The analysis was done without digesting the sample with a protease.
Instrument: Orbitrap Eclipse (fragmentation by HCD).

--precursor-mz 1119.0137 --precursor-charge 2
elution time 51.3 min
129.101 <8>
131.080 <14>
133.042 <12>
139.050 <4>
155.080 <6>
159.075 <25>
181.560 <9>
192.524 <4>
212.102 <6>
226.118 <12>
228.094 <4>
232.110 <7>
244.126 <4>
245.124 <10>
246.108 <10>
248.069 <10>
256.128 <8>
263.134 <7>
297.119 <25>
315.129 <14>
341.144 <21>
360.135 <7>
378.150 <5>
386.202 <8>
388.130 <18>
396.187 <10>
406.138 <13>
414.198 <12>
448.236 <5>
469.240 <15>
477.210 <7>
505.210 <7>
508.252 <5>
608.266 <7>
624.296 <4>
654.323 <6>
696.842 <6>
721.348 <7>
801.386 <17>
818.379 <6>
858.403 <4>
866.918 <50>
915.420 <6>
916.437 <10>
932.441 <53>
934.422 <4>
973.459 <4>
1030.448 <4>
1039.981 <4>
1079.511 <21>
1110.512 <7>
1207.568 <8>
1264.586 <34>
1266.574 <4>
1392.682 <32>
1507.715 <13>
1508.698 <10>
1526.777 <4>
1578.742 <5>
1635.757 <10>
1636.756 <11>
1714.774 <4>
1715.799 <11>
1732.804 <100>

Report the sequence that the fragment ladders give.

Taking the precursor at m/z 1119.0137 with its charge of 2+, we get a neutral mass of 2236.013 Da.

From the C-terminus, the y series, with water plus one proton (19.018) as its origin:
y(n) 448.236: +429.218 = a gap of unknown composition
y(n) 608.266: +160.030 = C(+57.02)
y(n) 721.348: +113.082 = L/I
y(n) 932.441: +211.093 = possibly N + P (order not shown)
y(n) 1079.511: +147.070 = F
y(n) 1207.568: +128.057 = Q
y(n) 1264.586: +57.018 = G
y(n) 1392.682: +128.096 = K
y(n) 1507.715: +115.033 = D
y(n) 1578.742: +71.027 = A
y(n) 1635.757: +57.015 = G
y(n) 1732.804: +97.047 = P
Going from the last y ion to the whole peptide (MH+): 504.22 = a gap of unknown composition

The b series is read from the N-terminus and starts from a proton (1.007):
b2 159.075: +158.068 = possibly A + S, or G + T (order not shown)
b3 246.108: +87.033 = S
b4 406.138: +160.030 = C(+57.02)
b5 505.210: +99.072 = V
b(n) 973.459: +468.249 = a gap of unknown composition

From these steps alone: <gap 158.068>SC(cam)VPGADKGQF<gap 211.093>LC(cam)<gap 429.218>. L is written for L/I.

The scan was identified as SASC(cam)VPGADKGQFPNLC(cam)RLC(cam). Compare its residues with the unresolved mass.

158.068: SA, 158.069 by calculation
211.093: PN, 211.096 by calculation
429.218: RLC(cam), 429.216 by calculation
Peptide mass: 2236.019 Da (calculated).

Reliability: 99%
Fragment assignments:
131.080: a2
133.042: immonium C(cam)
155.080: PG internal
159.075: b2
212.102: PN internal
226.118: PGA internal
228.094: b3-H2O
244.126: DK internal
246.108: b3
248.069: SC(cam) internal
341.144: PGAD internal
388.130: b4-H2O
406.138: b4
448.236: y3
469.240: PGADK internal
477.210: a5
505.210: b5
608.266: y4
624.296: y10-NH3++
696.842: y11++
721.348: y5
818.379: y14++
858.403: y15-NH3++
866.918: y15++
915.420: y7-NH3
916.437: y16++
932.441: y7
973.459: b10
1030.448: b11
1039.981: y18++
1079.511: y8
1110.512: precursor-NH3++
1207.568: y9
1264.586: y10
1392.682: y11
1507.715: y12
1578.742: y13
1635.757: y14
1636.756: y14 isotope
1715.799: y15-NH3
1732.804: y15